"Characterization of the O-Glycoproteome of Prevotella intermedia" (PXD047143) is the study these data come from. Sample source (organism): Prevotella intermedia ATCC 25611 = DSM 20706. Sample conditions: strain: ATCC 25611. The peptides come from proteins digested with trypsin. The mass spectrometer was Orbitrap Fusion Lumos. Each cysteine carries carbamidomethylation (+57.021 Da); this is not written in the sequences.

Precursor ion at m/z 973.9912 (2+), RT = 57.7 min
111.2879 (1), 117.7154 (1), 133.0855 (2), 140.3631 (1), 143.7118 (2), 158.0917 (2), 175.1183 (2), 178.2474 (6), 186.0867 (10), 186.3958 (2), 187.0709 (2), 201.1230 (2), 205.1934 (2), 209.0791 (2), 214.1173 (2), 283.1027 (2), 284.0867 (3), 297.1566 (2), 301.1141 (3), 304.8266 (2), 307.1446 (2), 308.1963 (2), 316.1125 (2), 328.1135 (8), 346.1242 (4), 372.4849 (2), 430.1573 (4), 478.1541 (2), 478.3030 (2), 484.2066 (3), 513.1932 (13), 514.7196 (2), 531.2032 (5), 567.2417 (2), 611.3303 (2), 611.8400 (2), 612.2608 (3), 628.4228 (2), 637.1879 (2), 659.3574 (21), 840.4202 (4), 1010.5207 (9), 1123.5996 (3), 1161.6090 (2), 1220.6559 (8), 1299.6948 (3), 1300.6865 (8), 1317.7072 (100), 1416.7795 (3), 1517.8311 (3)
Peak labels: 175.12 -> y1, 840.42 -> y6, 1010.52 -> y8, 1123.60 -> y9, 1220.66 -> y10, 1317.71 -> y11, 659.36 -> y11^2, 1416.78 -> y12, 1517.83 -> y13, 186.09 -> b2, 301.11 -> b3, 430.16 -> b4, 531.20 -> b5, 1300.69 -> y11-17, 283.10 -> b3-18, 284.09 -> b3-17, 513.19 -> b5-18, 612.26 -> b6-18, 158.09 -> a2, 187.07 -> AD internal, 201.12 -> TV internal, 308.20 -> PPI internal, 316.11 -> ADE internal, 328.11 -> DET-18 internal, 346.12 -> DET internal, 478.30 -> PPIGI internal
Candidates:
#1 NADETVPPIGINFWAFR (confidence 99%)
PTMs: none | Formula: C91H131N23O25 | Error: -0.4 ppm | Explained intensity: 82% | Cleavages seen: 10 of 16 | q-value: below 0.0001 | Neutral mass: 1945.968 Da | Order taken from the database: N1-A2, G10-I11, N12-F16